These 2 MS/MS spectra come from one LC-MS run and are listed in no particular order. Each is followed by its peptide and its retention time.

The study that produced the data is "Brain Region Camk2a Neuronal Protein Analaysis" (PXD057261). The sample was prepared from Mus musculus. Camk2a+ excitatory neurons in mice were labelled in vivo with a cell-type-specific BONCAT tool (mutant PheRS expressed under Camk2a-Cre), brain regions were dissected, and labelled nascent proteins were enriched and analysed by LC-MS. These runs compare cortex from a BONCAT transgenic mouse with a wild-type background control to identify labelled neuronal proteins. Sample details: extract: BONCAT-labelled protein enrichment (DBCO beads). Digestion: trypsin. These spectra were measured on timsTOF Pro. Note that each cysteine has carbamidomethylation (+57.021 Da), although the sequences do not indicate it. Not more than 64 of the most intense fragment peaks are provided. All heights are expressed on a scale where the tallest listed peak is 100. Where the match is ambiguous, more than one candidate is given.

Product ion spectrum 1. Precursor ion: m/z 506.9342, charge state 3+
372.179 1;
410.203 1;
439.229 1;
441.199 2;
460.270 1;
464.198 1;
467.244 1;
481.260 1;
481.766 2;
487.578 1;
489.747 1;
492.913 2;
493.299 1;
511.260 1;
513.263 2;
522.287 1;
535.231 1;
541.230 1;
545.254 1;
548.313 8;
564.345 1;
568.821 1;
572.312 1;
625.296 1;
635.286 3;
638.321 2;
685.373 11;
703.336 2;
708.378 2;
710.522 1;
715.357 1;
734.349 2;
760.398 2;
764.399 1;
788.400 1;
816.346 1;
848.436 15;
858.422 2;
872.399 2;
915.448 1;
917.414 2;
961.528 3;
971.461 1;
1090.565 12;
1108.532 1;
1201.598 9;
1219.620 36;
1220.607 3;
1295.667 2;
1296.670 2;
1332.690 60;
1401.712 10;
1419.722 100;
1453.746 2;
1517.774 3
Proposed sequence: VSLEEIYHGSTKR
P(correct): 0.99
Alternative assignments: none
Interpreted peaks: 1419.722 y(12), 1332.690 y(11), 848.436 y(7), 1090.565 y(9), 685.373 y(6), 1401.712 y(12)-H2O, 1201.598 y(10)-H2O, 548.313 y(5), 961.528 y(8), 372.179 int LEE, 481.260 y(8)^2
RT (min): 13.7

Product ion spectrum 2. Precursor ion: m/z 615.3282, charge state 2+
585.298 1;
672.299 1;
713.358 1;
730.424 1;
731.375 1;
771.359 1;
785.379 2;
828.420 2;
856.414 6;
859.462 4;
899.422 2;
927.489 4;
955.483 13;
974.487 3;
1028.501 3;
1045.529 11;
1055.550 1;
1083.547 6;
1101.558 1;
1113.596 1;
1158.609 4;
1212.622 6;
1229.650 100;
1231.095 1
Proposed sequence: ALADEREAVQK
P(correct): 0.99
Alternative assignments: none
Interpreted peaks: 1229.650 precursor, 955.483 b(9), 1045.529 y(9), 1083.547 b(10), 856.414 b(8), 927.489 a(9), 859.462 y(7), 1158.609 y(10), 974.487 y(8), 1028.501 y(9)-NH3, 785.379 b(7), 828.420 a(8), 730.424 y(6), 1055.550 a(10)
RT (min): 7.3